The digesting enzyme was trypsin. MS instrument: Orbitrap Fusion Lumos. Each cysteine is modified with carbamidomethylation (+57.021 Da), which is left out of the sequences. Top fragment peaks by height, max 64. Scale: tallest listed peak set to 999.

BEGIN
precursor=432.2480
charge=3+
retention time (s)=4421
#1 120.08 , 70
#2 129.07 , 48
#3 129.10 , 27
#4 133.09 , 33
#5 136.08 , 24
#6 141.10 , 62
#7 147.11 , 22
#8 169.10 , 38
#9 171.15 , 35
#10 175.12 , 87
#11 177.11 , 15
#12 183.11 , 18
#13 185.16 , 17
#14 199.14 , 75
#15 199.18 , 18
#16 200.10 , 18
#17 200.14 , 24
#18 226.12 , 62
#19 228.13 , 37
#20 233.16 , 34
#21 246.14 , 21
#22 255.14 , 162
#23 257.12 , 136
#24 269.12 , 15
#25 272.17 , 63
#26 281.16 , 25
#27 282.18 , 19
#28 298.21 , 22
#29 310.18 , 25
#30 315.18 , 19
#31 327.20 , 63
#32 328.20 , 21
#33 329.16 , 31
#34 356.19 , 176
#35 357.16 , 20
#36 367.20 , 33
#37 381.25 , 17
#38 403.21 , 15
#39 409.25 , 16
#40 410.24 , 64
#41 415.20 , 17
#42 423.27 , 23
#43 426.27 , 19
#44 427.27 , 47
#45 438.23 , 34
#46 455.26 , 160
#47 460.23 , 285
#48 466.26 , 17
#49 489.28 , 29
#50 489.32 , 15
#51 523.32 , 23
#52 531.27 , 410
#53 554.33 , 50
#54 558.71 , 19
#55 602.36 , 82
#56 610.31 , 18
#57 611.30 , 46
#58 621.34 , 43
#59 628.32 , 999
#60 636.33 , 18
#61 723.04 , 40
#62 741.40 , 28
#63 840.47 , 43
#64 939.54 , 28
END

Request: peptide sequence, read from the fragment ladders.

Neutral precursor mass: 1293.722 Da, from m/z 432.2480 at charge 3+.

y fragments, read from the C-terminus, starting with one water and one proton (19.018):
y1 175.12: +156.10 = R
y2 272.17: +97.05 = P
y3 403.21: +131.04 = M
y4 460.23: +57.02 = G
y5 531.27: +71.04 = A
y6 628.32: +97.05 = P
y7 741.40: +113.08 = L/I
y8 840.47: +99.07 = V
y9 939.54: +99.07 = V
Subtract the last y ion from the whole peptide (MH+): 355.19 = an unresolved gap

The b series goes from the N-terminus, and its starting value is a proton (1.007):
b 129.07: +128.06 = a gap consistent with Q, or A + G
b 257.12: +128.05 = Q
b 356.19: +99.07 = V
b 455.26: +99.07 = V
b 554.33: +99.07 = V

So far the sequence reads <gap 128.06>QVVVLPAGMPR, with masses in place of the unread parts. Each L may be isoleucine.

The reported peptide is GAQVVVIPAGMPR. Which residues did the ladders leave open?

128.06: GA, 128.059 by calculation
Calculated mass 1293.723 Da; observed 1293.722 Da.

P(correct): 0.99
Interpreted peaks: b2 = 129.07, int PA-CO = 141.10, int PA = 169.10, int VV-CO = 171.15, y1 = 175.12, int VV = 199.14, int AQ = 200.10, int QV-CO = 200.14, int PAG = 226.12, int QV = 228.13, y2-NH3 = 255.14, b3 = 257.12, y2 = 272.17, int IPA = 282.18, int VVV = 298.21, int QVV = 327.20, a4 = 328.20, b4 = 356.19, int PAGM = 357.16, int VIPA = 381.25, y3 = 403.21, int QVVV = 426.27, a5 = 427.27, b5-NH3 = 438.23, b5 = 455.26, y4 = 460.23, y5 = 531.27, b6 = 554.33, y6-NH3 = 611.30, y6 = 628.32, y7 = 741.40, y8 = 840.47, y9 = 939.54